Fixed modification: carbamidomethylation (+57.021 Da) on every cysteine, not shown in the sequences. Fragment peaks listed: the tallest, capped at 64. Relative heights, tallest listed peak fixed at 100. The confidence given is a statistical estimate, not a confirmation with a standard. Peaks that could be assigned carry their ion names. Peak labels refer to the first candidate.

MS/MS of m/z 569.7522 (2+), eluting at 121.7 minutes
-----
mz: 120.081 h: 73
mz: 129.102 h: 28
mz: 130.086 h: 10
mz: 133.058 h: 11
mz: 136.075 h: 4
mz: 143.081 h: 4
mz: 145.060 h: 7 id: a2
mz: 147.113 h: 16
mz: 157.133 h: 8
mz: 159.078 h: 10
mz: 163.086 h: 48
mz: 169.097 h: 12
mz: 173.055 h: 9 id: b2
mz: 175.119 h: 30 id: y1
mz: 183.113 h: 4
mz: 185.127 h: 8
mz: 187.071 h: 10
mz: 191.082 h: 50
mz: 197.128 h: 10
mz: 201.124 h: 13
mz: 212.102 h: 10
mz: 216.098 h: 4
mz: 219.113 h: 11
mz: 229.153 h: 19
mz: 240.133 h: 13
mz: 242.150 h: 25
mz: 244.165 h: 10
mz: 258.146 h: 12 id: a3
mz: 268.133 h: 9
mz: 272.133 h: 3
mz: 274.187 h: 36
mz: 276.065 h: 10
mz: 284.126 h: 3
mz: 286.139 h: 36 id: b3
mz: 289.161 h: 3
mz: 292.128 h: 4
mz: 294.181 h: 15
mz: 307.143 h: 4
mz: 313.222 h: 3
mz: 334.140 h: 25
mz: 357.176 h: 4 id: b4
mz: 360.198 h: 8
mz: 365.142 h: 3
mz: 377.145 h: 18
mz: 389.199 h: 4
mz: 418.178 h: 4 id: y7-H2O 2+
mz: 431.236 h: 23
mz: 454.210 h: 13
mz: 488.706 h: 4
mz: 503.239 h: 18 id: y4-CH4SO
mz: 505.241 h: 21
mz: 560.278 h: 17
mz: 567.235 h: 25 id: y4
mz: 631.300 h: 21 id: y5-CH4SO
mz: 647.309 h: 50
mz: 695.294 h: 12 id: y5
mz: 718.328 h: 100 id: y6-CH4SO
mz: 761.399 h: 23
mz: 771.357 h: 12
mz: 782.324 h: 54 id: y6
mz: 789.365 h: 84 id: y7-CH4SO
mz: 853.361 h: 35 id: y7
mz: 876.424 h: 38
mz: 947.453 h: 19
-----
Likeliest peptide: GDIASQNM(+15.99)MR
How sure: weak
Competing matches: GDIASQNMM(+15.99)R - weak
Too few site-determining ions to place the modification firmly.
Species: Homo sapiens

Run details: The specimen is from Homo sapiens. Enzyme: trypsin. For these measurements the instrument was Q Exactive.